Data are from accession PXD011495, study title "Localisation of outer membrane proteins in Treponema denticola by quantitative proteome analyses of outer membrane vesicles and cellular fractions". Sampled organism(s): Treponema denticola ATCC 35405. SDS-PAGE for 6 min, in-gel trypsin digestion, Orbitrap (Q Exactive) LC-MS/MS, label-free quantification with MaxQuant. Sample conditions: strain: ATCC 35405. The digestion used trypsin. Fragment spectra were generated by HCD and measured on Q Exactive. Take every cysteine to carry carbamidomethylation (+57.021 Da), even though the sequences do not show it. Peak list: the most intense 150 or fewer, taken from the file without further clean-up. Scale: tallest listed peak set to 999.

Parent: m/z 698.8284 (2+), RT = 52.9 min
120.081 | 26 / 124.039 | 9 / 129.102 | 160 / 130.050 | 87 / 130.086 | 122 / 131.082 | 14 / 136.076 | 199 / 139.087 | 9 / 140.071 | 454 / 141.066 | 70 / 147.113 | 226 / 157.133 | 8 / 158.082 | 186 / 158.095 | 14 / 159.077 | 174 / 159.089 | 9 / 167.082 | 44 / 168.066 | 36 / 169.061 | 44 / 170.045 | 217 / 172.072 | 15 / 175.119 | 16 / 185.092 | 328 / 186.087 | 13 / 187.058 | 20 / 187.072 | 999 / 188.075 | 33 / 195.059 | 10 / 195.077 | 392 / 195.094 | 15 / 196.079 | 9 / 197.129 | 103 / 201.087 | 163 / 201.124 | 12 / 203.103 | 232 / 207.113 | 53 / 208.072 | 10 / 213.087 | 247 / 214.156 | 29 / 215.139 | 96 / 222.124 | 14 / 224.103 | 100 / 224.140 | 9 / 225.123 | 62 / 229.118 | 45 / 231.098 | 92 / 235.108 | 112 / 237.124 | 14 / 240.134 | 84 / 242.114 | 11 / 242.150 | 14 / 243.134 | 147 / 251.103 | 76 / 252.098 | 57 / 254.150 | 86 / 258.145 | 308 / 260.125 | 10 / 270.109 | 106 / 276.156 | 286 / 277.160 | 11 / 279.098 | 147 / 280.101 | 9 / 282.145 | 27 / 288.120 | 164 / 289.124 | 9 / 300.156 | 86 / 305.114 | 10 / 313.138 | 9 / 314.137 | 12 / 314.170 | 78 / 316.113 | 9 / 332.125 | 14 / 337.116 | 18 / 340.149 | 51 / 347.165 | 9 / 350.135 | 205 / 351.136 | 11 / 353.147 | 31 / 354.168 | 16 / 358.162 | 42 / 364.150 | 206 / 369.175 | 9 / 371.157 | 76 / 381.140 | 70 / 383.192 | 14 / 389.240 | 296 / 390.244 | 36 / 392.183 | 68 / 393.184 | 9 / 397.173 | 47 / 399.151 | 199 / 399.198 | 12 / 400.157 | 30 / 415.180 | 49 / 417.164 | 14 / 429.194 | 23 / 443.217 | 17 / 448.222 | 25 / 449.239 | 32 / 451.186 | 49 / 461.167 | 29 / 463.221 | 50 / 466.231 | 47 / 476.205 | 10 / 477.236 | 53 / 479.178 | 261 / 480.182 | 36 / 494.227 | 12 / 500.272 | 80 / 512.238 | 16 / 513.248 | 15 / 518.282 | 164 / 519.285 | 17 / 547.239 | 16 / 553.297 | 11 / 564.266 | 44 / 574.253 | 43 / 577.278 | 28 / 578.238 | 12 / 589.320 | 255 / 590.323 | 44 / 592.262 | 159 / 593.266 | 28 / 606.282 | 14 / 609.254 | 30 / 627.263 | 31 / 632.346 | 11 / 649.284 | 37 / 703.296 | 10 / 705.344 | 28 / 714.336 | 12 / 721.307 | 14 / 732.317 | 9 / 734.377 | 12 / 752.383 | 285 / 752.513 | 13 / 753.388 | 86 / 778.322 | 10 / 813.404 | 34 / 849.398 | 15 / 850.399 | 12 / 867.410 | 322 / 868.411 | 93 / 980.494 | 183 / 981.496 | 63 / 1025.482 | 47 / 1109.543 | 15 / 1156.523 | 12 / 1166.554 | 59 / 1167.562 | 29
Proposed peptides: {"ETGELDYAEIEK": "confident, 99%"}
Formula: C60H93N13O25 | Precursor mass error: +1.2 ppm | Share of listed intensity explained: 49% | Bond coverage: 10 of 11 | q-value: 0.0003 | Taxon: Treponema denticola | Precursor neutral mass: 1395.642 Da | Residues whose order the peaks leave open: E1-T2
Peak assignments: 129.10 y1-H2O+ | 130.09 y1-NH3+ | 136.08 immonium Y | 147.11 y1+ | 203.10 a2+ | 213.09 b2-H2O+ | 231.10 b2+ | 258.15 y2-H2O+ | 260.13 a3+ | 270.11 b3-H2O+ | 276.16 y2+ | 277.16 y2+ isotope | 282.15 GEL-H2O internal | 288.12 b3+ | 289.12 b3+ isotope | 300.16 GEL internal | 314.17 AEI internal | 340.15 ELD-H2O internal | 350.14 DYA internal | 351.14 DYA internal isotope | 358.16 ELD internal | 364.15 YAE internal | 389.24 y3+ | 390.24 y3+ isotope | 392.18 LDY internal | 393.18 LDY internal isotope | 399.15 b4-H2O+ | 400.16 b4-H2O+ isotope | 415.18 GELD internal | 417.16 b4+ | 443.22 AEIE internal | 463.22 LDYA internal | 477.24 YAEI internal | 479.18 DYAE internal | 480.18 DYAE internal isotope | 500.27 y4-H2O+ | 512.24 b5-H2O+ | 518.28 y4+ | 519.29 y4+ isotope | 589.32 y5+ | 590.32 y5+ isotope | 627.26 b6-H2O+ | 734.38 y6-H2O+ | 752.38 y6+ | 753.39 y6+ isotope | 849.40 y7-H2O+ | 850.40 y7-H2O+ isotope | 867.41 y7+ | 868.41 y7+ isotope | 980.49 y8+ | 981.50 y8+ isotope | 1109.54 y9+ | 1166.55 y10+ | 1167.56 y10+ isotope
Probable co-eluting peptide: QLMPDVHAMAER, 2+, precursor 699.34. Ions: 175.12 y1+ | 242.15 b2+ | 577.28 y5+ | 714.34 y6+ | 813.40 y7+ | 1025.48 y9+ | 1156.52 y10+